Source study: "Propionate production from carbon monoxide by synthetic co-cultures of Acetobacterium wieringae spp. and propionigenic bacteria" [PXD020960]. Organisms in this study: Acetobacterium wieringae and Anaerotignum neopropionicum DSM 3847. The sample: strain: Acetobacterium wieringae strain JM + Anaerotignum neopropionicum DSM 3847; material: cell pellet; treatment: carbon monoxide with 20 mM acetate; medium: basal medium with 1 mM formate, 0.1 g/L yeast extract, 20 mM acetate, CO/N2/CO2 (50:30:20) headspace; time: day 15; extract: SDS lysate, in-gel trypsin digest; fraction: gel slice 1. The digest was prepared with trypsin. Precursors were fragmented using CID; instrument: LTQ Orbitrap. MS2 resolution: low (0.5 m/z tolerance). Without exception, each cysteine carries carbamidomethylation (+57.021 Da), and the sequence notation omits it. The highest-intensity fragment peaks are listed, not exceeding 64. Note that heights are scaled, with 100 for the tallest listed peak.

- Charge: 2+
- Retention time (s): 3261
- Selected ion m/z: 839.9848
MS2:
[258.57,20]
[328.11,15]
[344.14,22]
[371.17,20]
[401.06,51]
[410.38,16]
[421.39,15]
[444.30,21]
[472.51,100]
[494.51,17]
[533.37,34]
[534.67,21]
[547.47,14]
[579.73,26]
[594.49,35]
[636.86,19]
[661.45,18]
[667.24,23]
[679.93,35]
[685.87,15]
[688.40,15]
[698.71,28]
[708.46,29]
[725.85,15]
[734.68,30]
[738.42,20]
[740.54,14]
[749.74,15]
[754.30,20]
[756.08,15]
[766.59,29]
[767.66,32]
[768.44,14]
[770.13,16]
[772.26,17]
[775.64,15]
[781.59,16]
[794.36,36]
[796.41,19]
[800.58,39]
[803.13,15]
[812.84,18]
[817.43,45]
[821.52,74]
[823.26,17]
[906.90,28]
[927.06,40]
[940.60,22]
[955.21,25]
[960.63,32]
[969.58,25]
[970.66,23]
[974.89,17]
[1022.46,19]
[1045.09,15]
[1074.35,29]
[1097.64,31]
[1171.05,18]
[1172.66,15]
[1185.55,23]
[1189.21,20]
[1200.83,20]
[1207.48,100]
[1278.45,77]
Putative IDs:
  LNQIIQAIEALAPER	likely, 70%
Measured neutral mass: 1677.955 Da
Ions assigned:
mz,ion
328.11,a(3)
401.06,y(3)
781.59,b(7)
969.58,y(9)
1097.64,y(10)
1207.48,b(11)
1278.45,b(12)